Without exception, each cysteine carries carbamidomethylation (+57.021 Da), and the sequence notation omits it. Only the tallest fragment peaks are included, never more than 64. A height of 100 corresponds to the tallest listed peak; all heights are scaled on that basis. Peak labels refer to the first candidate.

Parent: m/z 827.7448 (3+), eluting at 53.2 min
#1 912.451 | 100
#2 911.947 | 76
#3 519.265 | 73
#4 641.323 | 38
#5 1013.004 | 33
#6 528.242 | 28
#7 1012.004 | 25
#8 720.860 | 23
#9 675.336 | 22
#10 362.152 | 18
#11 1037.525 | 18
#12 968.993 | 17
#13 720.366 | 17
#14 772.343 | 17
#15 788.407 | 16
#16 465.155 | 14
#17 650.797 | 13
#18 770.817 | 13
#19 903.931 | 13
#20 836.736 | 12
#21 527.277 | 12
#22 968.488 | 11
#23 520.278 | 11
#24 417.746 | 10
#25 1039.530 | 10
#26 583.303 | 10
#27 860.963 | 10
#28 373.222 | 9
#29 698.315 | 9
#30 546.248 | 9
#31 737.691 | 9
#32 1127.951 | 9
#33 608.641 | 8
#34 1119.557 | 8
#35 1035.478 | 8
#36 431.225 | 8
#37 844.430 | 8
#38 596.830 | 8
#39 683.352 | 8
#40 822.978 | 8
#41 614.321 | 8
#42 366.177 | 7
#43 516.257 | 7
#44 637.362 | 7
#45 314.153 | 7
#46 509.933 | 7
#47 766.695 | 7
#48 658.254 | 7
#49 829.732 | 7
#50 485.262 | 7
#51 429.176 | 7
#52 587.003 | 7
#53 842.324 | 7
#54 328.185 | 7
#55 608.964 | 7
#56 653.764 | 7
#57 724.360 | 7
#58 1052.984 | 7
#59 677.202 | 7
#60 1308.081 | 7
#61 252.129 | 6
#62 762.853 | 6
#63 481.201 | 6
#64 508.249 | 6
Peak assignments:
912.451,y17++ iso1
911.947,y17++
641.323,b6-H2O
528.242,b5-H2O
1012.004,y19++
968.993,y18++ iso1
720.366,y6
527.277,y9++
968.488,y18++
546.248,b5
328.185,int(IDV)
Candidate: MIDVSLPNTAPTTSPHVPEFTAR
Match probability: 60%

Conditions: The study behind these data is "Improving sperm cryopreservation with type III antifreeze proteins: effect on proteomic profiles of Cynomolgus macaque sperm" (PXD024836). Experimental condition: organism: Macaca fascicularis; material: sperm. The protease here was trypsin. These spectra were measured on timsTOF Pro.